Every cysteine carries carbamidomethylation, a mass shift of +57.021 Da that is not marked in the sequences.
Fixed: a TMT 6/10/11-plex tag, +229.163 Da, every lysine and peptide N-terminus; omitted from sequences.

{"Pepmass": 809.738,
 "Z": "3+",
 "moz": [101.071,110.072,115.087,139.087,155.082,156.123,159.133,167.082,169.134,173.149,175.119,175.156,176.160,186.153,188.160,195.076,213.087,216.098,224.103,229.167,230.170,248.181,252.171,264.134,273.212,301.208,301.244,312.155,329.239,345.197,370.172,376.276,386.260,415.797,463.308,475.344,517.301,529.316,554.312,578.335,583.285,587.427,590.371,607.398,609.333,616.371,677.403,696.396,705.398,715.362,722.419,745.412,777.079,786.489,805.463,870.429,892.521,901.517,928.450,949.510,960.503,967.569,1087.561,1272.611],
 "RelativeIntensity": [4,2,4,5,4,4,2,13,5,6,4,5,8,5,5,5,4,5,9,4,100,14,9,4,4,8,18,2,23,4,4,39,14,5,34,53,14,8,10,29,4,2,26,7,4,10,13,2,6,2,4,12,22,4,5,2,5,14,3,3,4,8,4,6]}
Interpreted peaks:
101.07 immonium Q
216.10 int TN
230.17 intact tag
301.24 a1
312.16 int PVD
329.24 b1
376.28 y1
386.26 b2
475.34 y2
517.30 b3
529.32 y7^2
590.37 y3
616.37 b4
705.40 y4
745.41 b5
777.08 p-H3PO4^3
870.43 b14-H3PO4^2
901.52 y6
960.50 b7
1272.61 b10-H3PO4
Candidates, best first:
#1 VGMVETNS[Phospho]QDRPVDDVK [medium, 80%]
#2 VGMVET[Phospho]NSQDRPVDDVK [very low, 15%]
The doubt is over which residue is modified.
Observed mass: 2426.192 Da

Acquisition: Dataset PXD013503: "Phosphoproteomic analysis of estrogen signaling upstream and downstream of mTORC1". Sampled organism(s): Homo sapiens. The sample: strain: MCF-7; material: cells; mixed conditions: estrogen; estrogen plus rapamycin. Instrument used: Q Exactive.